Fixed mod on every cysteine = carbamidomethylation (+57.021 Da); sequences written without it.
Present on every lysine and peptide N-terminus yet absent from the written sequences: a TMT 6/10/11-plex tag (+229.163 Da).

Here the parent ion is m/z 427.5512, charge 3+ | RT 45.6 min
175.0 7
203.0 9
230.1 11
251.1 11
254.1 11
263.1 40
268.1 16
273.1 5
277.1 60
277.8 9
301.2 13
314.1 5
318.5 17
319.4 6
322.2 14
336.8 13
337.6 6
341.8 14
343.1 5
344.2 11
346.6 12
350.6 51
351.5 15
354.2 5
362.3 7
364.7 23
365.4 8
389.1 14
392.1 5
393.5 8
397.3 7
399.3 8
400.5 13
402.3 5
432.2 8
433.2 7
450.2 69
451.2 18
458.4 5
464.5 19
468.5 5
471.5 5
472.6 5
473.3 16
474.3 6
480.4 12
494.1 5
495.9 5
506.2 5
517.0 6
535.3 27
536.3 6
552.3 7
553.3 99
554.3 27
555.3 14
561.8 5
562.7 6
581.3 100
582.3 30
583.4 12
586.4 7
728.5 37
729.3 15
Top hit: ADHFMQFR
Reliability: 0.99
Theoretical neutral mass: 1279.6335 Da; Mass error: -1.3 ppm; Cleavages seen: 6 of 7; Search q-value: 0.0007; Neutral mass: 1279.632 Da
Assignments:
y(1) 175.0
a(1) 273.1
b(3) 2+ 277.1
b(1) 301.2
y(2) 322.2
b(4)-H2O 2+ 341.8
b(4) 2+ 350.6
y(5) 2+ 364.7
y(3)-H2O 432.2
y(3) 450.2
y(3) isotope 451.2
b(6) 2+ 480.4
b(3)-H2O 535.3
b(3)-H2O isotope 536.3
b(3) 553.3
b(3) isotope 554.3
y(4) 581.3
y(4) isotope 582.3
y(5) 728.5
y(5) isotope 729.3

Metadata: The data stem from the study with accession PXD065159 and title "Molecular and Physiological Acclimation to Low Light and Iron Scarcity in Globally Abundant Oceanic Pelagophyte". Sample source (organism): Pelagomonas calceolata. Conditions of this sample: strain: CCMP1756; material: cells; medium: Aquil synthetic seawater; mixed conditions: iron replete, deplete and resupply at high and low light, day and night, plus pooled reference; fraction: 3. Proteins were digested with trypsin. Mass spectrometer LTQ Orbitrap Velos, fragmentation CID. The fragment scans are low resolution (about ±0.5 m/z).